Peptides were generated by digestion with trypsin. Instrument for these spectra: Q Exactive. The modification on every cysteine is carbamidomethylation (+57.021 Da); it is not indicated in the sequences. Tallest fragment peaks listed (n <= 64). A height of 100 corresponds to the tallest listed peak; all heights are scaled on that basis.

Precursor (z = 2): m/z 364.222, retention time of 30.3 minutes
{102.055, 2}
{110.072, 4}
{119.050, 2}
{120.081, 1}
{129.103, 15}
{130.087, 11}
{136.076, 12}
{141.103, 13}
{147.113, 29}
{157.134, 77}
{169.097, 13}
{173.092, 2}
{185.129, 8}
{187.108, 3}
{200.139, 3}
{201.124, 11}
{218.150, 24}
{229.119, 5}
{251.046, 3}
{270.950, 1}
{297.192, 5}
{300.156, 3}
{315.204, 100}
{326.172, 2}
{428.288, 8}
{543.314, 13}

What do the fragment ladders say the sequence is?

Given a precursor m/z of 364.222 and a charge of 2+, the neutral mass equals 726.429 Da.

y ladder from the C-terminus, baseline water + proton = 19.018:
y1 147.113: +128.095 = K
y2 218.150: +71.037 = A
y3 315.204: +97.054 = P
y4 428.288: +113.084 = L/I
y5 543.314: +115.026 = D
Between the last y ion and the whole peptide (MH+): 184.12 = a gap consistent with A + L/I

From the N-terminus, the b series, with one proton (1.007) as its origin:
b2 185.129: +184.122 = a gap consistent with A + L/I
b3 300.156: +115.027 = D

Combined: [184.122 Da]DLPAK. These steps give only the mass of each gap. Read L as L or I.

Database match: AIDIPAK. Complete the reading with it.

- AI: calculated 184.121, observed 184.122
Calculated mass 726.428 Da; observed 726.429 Da.

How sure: 0.99
What each peak is:
y1-H2O+ 129.103
y1-NH3+ 130.087
int. PA-CO 141.103
y1+ 147.113
a2+ 157.134
int. PA 169.097
b2+ 185.129
y2-H2O+ 200.139
y2-NH3+ 201.124
y2+ 218.150
int. ID 229.119
y3-H2O+ 297.192
b3+ 300.156
y3+ 315.204
int. DIP 326.172
y4+ 428.288
y5+ 543.314